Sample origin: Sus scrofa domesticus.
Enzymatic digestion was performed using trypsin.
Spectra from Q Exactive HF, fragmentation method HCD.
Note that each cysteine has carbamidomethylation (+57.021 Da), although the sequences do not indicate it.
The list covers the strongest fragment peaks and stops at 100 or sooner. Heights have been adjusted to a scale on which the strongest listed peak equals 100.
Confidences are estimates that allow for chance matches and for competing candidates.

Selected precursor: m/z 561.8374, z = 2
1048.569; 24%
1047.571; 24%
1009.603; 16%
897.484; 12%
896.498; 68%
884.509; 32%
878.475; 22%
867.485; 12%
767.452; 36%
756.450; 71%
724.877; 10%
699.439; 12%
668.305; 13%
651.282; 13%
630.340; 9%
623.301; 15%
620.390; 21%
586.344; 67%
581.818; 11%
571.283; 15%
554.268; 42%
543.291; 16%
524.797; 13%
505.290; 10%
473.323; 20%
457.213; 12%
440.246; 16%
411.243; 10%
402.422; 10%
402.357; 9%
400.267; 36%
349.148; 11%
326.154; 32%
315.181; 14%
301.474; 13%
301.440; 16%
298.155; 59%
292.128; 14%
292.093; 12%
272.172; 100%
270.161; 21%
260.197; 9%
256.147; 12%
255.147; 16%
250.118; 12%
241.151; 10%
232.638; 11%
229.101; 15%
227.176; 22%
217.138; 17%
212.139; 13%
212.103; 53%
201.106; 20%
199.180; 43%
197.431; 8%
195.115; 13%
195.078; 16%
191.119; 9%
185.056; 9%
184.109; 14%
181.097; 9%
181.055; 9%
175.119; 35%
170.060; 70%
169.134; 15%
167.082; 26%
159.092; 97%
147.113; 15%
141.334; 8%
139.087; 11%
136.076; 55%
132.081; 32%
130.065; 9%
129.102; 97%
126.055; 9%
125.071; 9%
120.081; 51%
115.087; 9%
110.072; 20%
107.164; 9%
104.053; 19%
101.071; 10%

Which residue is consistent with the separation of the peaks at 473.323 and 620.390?
The gap equals 147.067 and corresponds to phenylalanine (F), which has a residue mass of 147.068.

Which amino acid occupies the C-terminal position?
Arginine, symbol R.

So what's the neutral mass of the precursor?
Multiplying (m/z − 1.00728) by 2 gives a neutral mass of 1121.660 Da.

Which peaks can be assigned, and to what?
175.119 y1, 473.323 y4, 620.390 y5, 767.452 y6, 896.498 y7, 505.290 y8^2+, 227.176 b2, 878.475 y7-H2O, 440.246 y7-NH3^2+, 199.180 a2, 120.081 imm. F

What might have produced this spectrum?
{"ILEFFGLKR": "almost certain, 99%"}